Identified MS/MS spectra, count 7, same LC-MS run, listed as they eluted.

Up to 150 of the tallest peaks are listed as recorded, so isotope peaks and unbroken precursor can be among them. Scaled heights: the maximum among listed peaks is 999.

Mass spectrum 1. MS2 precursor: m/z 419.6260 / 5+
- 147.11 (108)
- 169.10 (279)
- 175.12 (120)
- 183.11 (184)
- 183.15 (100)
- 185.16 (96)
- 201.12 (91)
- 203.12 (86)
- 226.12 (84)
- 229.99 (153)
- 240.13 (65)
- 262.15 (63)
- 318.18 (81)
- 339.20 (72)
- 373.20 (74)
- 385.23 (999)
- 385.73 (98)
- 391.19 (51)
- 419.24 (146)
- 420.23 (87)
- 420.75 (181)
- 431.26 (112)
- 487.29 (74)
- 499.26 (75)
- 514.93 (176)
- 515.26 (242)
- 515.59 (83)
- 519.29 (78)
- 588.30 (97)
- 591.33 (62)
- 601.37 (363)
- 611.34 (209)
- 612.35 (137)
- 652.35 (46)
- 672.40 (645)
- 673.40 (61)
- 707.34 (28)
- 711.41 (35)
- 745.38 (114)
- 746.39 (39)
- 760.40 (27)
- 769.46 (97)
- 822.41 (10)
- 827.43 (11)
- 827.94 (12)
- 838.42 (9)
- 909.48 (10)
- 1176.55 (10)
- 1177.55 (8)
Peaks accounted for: b11^2+ at 611.34, y1 at 175.12, y6 at 745.38, a2 at 203.12, y4 at 519.29, y6^2+ at 373.20, y2 at 262.15, y3 at 391.19, y6 iso1 at 746.39, y14^2+ iso1 at 827.94, y14^2+ at 827.43, y10 at 1176.55, y10 iso1 at 1177.55
Match: MVPIKIVHSESQPEKESR
Posterior probability: 90%
Calculated monoisotopic mass: 2093.0939 Da
Error: -0.1 ppm
Source protein: Protein Shroom2 (Shroom2, A2ALU4)
Observed mass: 2093.094 Da

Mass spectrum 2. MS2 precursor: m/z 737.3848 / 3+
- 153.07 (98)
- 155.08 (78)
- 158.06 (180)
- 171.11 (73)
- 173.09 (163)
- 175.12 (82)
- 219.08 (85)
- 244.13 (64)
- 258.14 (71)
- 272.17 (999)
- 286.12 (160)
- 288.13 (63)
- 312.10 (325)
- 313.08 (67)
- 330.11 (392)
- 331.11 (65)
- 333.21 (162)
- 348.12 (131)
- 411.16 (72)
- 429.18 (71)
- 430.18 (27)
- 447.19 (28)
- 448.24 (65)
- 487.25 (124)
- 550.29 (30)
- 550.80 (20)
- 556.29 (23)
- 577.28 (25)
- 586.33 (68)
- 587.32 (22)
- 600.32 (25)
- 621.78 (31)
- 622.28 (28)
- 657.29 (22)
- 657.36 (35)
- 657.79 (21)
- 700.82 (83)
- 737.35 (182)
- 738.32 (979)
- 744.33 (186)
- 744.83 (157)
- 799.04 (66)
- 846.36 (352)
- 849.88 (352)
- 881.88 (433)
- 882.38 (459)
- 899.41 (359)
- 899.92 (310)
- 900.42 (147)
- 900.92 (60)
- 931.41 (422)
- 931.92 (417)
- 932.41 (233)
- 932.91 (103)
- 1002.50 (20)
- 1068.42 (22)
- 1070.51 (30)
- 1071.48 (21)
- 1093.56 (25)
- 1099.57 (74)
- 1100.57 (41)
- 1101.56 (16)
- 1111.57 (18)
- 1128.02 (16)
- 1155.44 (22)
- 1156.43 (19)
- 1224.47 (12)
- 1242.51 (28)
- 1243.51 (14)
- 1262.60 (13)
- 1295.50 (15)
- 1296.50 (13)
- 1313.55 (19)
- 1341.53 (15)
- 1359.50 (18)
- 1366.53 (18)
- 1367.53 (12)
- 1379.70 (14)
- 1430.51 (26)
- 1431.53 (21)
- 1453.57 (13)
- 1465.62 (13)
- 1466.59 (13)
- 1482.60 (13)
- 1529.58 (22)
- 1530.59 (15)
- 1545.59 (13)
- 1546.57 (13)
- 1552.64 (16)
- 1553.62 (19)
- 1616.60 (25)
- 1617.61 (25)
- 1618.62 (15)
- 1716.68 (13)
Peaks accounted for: b3^2+ at 173.09, y4 at 487.25, y10 at 1099.57, y2-17 at 258.14, b2 at 244.13, y10 iso1 at 1100.57, y10^2+ at 550.29, y5 at 600.32, b9-18 at 1093.56, b9^2+ at 556.29, y9 at 1002.50, b9 at 1111.57, y10 iso2 at 1101.56
Match: DKTPLHQKYPSSEVLPDQK
Posterior probability: 90%
Calculated monoisotopic mass: 2209.1379 Da
Error: -2.4 ppm
Source protein: Myb-related protein B (Mybl2, P48972)
Observed mass: 2209.133 Da

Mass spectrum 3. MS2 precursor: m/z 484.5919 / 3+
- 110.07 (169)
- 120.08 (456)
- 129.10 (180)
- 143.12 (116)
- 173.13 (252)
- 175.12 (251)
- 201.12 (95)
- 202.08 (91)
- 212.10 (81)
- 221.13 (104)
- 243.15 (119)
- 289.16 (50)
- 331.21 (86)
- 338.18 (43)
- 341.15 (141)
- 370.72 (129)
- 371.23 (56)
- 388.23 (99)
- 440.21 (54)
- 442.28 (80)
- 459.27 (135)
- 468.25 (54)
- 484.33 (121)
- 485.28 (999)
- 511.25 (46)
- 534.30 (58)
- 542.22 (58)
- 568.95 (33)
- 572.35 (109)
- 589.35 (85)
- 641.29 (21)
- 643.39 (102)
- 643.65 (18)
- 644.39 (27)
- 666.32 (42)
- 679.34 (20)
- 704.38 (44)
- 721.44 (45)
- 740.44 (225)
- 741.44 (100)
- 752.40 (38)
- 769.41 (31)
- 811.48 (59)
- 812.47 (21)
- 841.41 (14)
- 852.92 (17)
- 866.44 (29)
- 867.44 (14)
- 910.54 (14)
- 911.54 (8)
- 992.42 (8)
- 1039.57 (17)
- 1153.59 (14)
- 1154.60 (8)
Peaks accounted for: y1 at 175.12, y7 at 740.44, internal-PNE at 341.15, y4 at 459.27, y7^2+ at 370.72, y5 at 572.35, y6 at 643.39, y7 iso1 at 741.44, b2 at 202.08, y3 at 331.21, y8 at 811.48, b5 at 542.22, y7^2+ iso1 at 371.23, internal-PNEV at 440.21, internal-PNEVA at 511.25, b6 at 641.29, y10 at 1039.57, y9 at 910.54, y9 iso1 at 911.54
Match: SNPNEVAPALQGVR
Posterior probability: 99%
Calculated monoisotopic mass: 1450.7528 Da
Error: +0.7 ppm
Source protein: Proline/serine-rich coiled-coil protein 1 (Psrc1, Q9D0P7)
Observed mass: 1450.754 Da

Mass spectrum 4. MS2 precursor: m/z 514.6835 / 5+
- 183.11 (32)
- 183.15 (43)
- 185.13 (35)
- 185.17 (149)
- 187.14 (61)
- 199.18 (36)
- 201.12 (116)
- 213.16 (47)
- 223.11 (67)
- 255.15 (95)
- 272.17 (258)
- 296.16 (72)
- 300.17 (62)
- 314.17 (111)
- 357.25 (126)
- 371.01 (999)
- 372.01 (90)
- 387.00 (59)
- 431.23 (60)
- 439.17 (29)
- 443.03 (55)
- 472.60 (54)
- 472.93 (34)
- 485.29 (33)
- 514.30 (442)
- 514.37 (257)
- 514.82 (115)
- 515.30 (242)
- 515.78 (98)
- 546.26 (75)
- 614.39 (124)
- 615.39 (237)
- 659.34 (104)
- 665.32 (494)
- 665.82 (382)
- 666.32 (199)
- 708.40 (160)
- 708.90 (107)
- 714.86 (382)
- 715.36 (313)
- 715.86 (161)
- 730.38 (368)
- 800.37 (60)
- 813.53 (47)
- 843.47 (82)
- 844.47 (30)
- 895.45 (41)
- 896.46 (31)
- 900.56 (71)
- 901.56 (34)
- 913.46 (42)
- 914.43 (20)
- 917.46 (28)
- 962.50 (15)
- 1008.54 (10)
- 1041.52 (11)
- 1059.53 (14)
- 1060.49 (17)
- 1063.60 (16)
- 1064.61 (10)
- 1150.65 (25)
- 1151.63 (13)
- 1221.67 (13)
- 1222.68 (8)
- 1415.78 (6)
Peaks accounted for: y14^2+ at 708.40, y3 at 357.25, y14^2+ iso1 at 708.90, y9 at 900.56, b7 at 800.37, y14^3+ at 472.60, y8 at 813.53, b8 at 913.46, b8-18 at 895.45, y9 iso1 at 901.56, y14^3+ iso1 at 472.93, b8-18 iso1 at 896.46, y11 at 1150.65, y10 at 1063.60, y12 at 1221.67, b9-18 at 1008.54, y10 iso1 at 1064.61, y14 at 1415.78
Match: EKENTPTILQPPASYSGTVAKPLK
Posterior probability: 90%
Calculated monoisotopic mass: 2568.3799 Da
Error: +0.5 ppm
Source protein: Kinesin-like protein KIF22 (Kif22, Q3V300)
Observed mass: 2568.381 Da

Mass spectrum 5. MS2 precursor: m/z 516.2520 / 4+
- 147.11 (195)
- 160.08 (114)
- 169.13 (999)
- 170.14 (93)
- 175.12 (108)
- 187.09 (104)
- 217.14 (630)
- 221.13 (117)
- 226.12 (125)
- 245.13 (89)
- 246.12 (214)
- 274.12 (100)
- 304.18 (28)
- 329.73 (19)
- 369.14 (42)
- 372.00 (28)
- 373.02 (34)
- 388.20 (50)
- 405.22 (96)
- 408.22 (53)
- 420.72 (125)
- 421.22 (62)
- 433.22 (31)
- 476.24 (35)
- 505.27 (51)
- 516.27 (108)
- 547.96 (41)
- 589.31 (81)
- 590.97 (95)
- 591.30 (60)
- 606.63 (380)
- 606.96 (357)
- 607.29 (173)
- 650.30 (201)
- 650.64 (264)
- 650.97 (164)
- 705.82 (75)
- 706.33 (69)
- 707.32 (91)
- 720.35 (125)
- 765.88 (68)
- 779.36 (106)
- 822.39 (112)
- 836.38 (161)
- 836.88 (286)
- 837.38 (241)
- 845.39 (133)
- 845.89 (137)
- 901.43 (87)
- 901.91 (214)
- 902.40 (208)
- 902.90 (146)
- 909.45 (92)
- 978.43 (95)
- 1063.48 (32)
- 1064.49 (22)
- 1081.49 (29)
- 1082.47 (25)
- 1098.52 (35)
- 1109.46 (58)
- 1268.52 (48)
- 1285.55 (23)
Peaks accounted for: a2 at 217.14, y14^3+ at 606.63, y14^3+ iso1 at 606.96, y15^3+ iso1 at 650.64, y15^3+ at 650.30, y1 at 147.11, y14^3+ iso2 at 607.29, y15^3+ iso2 at 650.97, y6^2+ at 420.72, internal-TFR at 405.22, y14^2+ at 909.45, y11^2+ at 707.32, b2 at 245.13, b14^2+ at 901.43, y6^2+ iso1 at 421.22, y3 at 408.22, y8 at 1098.52, y7-18^2+ at 476.24, internal-EFR at 433.22, y8-17 at 1081.49
Match: IMTFRPSMEEFREFNK
Posterior probability: 99%
Calculated monoisotopic mass: 2060.9812 Da
Error: -1.1 ppm
Source protein: Lysine-specific demethylase 4C (Kdm4c, Q8VCD7)
Observed mass: 2060.979 Da

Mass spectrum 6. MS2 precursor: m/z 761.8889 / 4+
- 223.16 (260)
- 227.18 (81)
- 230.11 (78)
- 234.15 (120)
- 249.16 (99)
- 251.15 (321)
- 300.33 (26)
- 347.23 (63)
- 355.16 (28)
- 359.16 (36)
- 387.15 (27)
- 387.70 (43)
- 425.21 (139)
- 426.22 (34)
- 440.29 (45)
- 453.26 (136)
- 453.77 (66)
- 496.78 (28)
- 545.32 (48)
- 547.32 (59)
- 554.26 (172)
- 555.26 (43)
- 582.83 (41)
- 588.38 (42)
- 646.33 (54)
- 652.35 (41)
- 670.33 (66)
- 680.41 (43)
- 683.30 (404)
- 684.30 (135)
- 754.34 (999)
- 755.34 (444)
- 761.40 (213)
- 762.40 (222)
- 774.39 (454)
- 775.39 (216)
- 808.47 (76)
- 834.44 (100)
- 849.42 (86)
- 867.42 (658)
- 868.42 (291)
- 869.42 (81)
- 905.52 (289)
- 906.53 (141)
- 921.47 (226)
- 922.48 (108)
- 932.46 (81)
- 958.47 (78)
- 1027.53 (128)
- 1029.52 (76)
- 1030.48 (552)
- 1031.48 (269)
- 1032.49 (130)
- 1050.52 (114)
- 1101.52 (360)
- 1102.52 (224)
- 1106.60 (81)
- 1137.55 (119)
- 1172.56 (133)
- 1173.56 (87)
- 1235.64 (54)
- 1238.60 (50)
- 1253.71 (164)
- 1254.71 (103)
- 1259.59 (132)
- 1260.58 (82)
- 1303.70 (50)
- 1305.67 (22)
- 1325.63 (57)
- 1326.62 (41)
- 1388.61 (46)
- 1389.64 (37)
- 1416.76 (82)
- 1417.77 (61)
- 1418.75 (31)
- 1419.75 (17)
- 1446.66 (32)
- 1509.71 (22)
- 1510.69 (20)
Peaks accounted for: b2 at 251.15, y8 at 905.52, a2 at 223.16, y8 iso1 at 906.53, y8^2+ at 453.26, y10 at 1106.60, y7 at 808.47, y8^2+ iso1 at 453.77, y11 at 1235.64, y5 at 680.41, y9^2+ at 496.78, y24^2+ at 1305.67
Match: HLPSSDSMSLKVDVEALENSPGATYIRK
Posterior probability: 90%
Calculated monoisotopic mass: 3043.5284 Da
Error: -0.6 ppm
Source protein: Signal recognition particle subunit SRP72 (Srp72, F8VQC1)
Observed mass: 3043.526 Da
Another precursor seems to contribute: NDFRLQPSSTSESMDQLLSK, 3+, precursor 761.70. Ions: y2 at 234.15, y3 at 347.23, b5 at 646.33, b6 at 774.39, y7 at 834.44, y8 at 921.47, b8 at 958.47, y9 at 1050.52, y10 at 1137.55, y11 at 1238.60, y12 at 1325.63, y14 at 1509.71

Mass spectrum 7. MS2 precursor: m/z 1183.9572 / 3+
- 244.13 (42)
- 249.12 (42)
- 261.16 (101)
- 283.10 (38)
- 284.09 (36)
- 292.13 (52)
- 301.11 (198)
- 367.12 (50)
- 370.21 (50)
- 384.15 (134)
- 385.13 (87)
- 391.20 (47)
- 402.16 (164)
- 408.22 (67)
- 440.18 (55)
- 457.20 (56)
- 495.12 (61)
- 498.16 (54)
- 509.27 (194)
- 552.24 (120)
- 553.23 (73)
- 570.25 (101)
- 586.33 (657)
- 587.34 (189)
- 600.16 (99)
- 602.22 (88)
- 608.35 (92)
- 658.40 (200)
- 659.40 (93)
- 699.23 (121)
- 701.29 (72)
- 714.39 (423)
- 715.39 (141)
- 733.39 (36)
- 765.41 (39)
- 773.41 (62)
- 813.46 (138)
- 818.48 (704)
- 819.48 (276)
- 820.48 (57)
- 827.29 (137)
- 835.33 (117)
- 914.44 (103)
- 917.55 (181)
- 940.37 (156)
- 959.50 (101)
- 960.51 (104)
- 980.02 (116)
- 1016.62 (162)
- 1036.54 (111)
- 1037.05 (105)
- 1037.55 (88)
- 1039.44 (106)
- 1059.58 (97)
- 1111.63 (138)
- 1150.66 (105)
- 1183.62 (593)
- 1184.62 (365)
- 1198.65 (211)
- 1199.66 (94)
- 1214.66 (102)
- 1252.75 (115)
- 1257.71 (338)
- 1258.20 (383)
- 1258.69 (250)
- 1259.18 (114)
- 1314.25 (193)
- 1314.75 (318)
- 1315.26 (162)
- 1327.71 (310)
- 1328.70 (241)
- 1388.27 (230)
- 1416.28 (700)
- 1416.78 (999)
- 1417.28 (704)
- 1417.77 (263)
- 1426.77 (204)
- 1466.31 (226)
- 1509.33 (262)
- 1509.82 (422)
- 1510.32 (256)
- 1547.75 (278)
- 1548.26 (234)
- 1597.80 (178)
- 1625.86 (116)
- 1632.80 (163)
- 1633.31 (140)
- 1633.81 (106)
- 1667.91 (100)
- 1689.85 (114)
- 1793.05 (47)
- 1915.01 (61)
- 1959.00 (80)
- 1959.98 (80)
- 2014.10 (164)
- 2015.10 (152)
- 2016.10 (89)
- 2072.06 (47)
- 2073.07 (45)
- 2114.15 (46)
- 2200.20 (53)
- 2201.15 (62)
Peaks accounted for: y25^2+ iso1 at 1416.78, y7 at 818.48, y25^2+ iso2 at 1417.28, y25^2+ at 1416.28, y27^2+ iso1 at 1509.82, y22^2+ iso1 at 1258.20, y22^2+ at 1257.71, y23^2+ iso1 at 1314.75, y7 iso1 at 819.48, y25^2+ iso3 at 1417.77, y27^2+ at 1509.33, y27^2+ iso2 at 1510.32, y22^2+ iso2 at 1258.69, b3 at 301.11, y4 at 509.27, y23^2+ at 1314.25, y8 at 917.55, b4 at 402.16, y9 at 1016.62, y23^2+ iso2 at 1315.26, b4-18 at 384.15, y11 at 1252.75, y2 at 261.16, y5 at 608.35, b6-18 at 602.22, b4-17 at 385.13, b7-18 at 701.29, y3 at 408.22, y3-17 at 391.20, y16 at 1793.05, y2-17 at 244.13, b3-18 at 283.10, b3-17 at 284.09
Match: NGETMSVGFLSQTYLEVIKAEHVVVPIVTFNK
Posterior probability: 90%
Calculated monoisotopic mass: 3548.8589 Da
Error: -2.6 ppm
Source protein: MORC family CW-type zinc finger protein 3 (Morc3, F7BJB9)
Observed mass: 3548.850 Da

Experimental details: The origin of the sample is Mus musculus. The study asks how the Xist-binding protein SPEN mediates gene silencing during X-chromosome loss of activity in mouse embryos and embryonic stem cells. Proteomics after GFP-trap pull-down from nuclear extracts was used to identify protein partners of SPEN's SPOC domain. Recorded for this sample: material: nuclear extract; extract: GFP-trap immunoprecipitate. Digestion protease: trypsin. Spectra were recorded on Q Exactive HF-X using HCD fragmentation.